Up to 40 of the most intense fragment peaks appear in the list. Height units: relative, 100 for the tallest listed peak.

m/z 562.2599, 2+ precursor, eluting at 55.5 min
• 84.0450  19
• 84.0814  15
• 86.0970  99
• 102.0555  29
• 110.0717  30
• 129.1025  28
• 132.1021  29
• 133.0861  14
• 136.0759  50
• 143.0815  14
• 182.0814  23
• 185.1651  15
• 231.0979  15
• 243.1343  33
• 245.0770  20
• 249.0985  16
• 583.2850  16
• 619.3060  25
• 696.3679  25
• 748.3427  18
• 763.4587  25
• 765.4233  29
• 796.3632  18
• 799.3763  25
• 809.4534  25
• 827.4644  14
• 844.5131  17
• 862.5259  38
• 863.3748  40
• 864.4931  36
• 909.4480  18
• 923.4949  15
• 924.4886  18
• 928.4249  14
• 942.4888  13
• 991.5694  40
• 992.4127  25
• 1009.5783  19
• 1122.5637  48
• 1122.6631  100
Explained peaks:
mz,ion
132.1021,y1
619.3060,b5
748.3427,b6
863.3748,b7
992.4127,b8
243.1343,y2-18
799.3763,b7-64
928.4249,b8-64
84.0450,Imm-E-18
86.0970,Imm-L/I
102.0555,Imm-E
Candidate peptides: {"MRM(ox)LAEDEL": 0.65, "M(ox)RMLAEDEL": 0.35}
Precursor neutral mass: 1122.505 Da

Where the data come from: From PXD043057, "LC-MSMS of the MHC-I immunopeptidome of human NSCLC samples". Sample organism: Homo sapiens. Sample conditions: material: lung tumor tissue; clinical group: non-small cell lung carcinoma; extract: MHC class I immunoprecipitation (W6/32), eluted peptides. No enzymatic digestion preceded the measurement of these peptides. Data were collected on orbitrap.